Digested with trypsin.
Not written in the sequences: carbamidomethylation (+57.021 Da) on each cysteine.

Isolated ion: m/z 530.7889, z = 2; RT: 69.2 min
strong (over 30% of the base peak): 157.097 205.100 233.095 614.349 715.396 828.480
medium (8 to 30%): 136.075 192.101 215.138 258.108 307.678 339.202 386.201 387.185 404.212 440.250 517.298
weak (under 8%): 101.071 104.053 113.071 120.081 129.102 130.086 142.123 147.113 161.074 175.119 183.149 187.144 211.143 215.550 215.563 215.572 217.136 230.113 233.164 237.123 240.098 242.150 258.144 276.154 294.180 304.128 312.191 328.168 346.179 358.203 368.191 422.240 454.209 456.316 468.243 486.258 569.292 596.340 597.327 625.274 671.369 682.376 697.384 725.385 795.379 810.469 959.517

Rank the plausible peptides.
TMITPIQEK (confidence 0.99)

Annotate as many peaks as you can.
imm(Q) at 101.071, imm(M) at 104.053, y1-H2O at 129.102, y1-NH3 at 130.086, y1 at 147.113, internal-PI-CO at 183.149, internal-IT-CO at 187.144, a2 at 205.100, internal-PI at 211.143, internal-IT at 215.138, internal-QE-CO at 230.113, b2 at 233.095, internal-QE-H2O at 240.098, internal-IQ at 242.150, internal-QE at 258.108, y2-H2O at 258.144, y2 at 276.154, internal-ITP-H2O at 294.180, y5²⁺ at 307.678, internal-ITP at 312.191, b3-H2O at 328.168, internal-PIQ at 339.202, b3 at 346.179, y6²⁺ at 358.203, y3-H2O at 386.201, y3-NH3 at 387.185, y3 at 404.212, internal-TPIQ at 440.250, internal-PIQE at 468.243, y4 at 517.298, y5-H2O at 596.340, y5-NH3 at 597.327, y5 at 614.349, y6-H2O at 697.384, y6 at 715.396, y7-H2O at 810.469, y7 at 828.480, y8 at 959.517

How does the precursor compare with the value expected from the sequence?
Computed m/z 530.7890, giving -0.2 ppm error.